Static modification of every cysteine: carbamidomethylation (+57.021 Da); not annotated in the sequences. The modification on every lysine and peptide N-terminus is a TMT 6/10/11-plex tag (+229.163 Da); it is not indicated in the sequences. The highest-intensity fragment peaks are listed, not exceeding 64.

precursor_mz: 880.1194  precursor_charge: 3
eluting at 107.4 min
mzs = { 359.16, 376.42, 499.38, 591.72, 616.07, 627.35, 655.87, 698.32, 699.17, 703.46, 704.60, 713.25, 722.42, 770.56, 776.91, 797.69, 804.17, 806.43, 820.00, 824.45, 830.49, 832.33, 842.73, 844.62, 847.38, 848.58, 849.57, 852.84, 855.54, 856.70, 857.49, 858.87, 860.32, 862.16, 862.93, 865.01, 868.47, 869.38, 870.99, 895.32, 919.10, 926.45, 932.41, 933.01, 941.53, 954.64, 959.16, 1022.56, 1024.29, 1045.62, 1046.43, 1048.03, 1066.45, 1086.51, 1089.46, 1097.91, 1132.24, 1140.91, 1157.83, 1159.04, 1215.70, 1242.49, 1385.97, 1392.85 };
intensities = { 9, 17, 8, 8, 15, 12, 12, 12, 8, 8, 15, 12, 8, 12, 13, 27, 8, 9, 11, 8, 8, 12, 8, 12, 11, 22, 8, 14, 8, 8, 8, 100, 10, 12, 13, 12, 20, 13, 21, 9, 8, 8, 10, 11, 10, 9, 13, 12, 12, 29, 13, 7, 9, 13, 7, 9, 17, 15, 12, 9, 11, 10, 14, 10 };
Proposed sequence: EPEIYAIHAGLECGM[+15.9949]FQAK
Chance of being right: 0.99
Close rivals: n/a
Modifications: oxidation on M15
Elemental formula: C112[13C]8H186N26[15N]2O34S2
Bonds covered: 11 of 18
Observed mass: 2637.336 Da
Peak assignments:
* 359.16 = b(1)
* 376.42 = y(1)
* 591.72 = b(8)^2
* 627.35 = b(9)^2
* 655.87 = b(10)^2 or y(9)-H2O^2
* 698.32 = b(4)
* 703.46 = b(11)-H2O^2
* 722.42 = y(4)
* 776.91 = b(12)^2
* 797.69 = y(12)^2
* 926.45 = y(6)
* 932.41 = b(6)
* 959.16 = b(15)^2
* 1045.62 = b(7)
* 1046.43 = b(7) iso1
* 1086.51 = y(7)
* 1132.24 = b(18)^2
* 1140.91 = y(18)^2
* 1215.70 = y(8)

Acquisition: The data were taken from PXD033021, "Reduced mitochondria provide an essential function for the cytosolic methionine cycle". The sample is from Paratrimastix pyriformis. Sample details: material: cells; tmt channels: differential centrifugation subcellular fractions (LOPIT). Peptides were generated by digestion with trypsin. MS2 spectra: CID, acquired on Orbitrap Fusion. Fragment m/z values are accurate only to about 0.5.